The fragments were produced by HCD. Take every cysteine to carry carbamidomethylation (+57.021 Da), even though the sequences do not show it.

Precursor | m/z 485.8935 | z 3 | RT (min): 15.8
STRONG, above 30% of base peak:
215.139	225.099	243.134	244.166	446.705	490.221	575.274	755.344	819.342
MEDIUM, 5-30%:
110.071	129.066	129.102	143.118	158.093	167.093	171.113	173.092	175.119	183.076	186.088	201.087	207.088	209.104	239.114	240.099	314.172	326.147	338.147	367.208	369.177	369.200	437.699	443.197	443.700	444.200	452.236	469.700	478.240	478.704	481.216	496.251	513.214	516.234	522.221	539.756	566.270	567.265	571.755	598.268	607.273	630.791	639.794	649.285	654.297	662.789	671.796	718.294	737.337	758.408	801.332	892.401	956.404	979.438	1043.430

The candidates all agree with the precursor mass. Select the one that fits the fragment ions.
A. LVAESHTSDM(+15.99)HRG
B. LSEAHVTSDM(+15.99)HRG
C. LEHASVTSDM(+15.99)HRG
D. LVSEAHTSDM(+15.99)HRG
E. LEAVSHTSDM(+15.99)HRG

(E)

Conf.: 0.99
Annotated peaks: 215.14 (a_2) | 243.13 (b_2) | 755.34 (y_7-CH4SO) | 819.34 (y_7) | 225.10 (int. SH) | 490.22 (y_9-CH4SO++) | 575.27 (y_11-CH4SO++) | 446.71 (y_8-CH4SO++) | 522.22 (y_9++) | 654.30 (y_6-CH4SO) | 718.29 (y_6) | 607.27 (y_11++) | 979.44 (y_9-CH4SO) | 469.70 (y_8-H2O++) | 478.70 (y_8++) | 513.21 (y_9-H2O++) | 201.09 (int. EA) | 143.12 (int. AV-CO) | 452.24 (y_4-CH4SO) | 892.40 (y_8-CH4SO) | 110.07 (imm. H) | 639.79 (y_12-CH4SO++) | 1043.43 (y_9) | 516.23 (y_4) | 369.20 (y_3) | 671.80 (y_12++) | 662.79 (y_12-H2O++) | 326.15 (int. SHT) | 956.40 (y_8) | 571.76 (y_10++) | 171.11 (int. AV) | 314.17 (b_3) | 173.09 (int. EA-CO) | 539.76 (y_10-CH4SO++) | 239.11 (int. HT) | 598.27 (y_11-H2O++) | 801.33 (y_7-H2O) | 567.27 (y_5-CH4SO) | 183.08 (int. EA-H2O) | 207.09 (int. SH-H2O)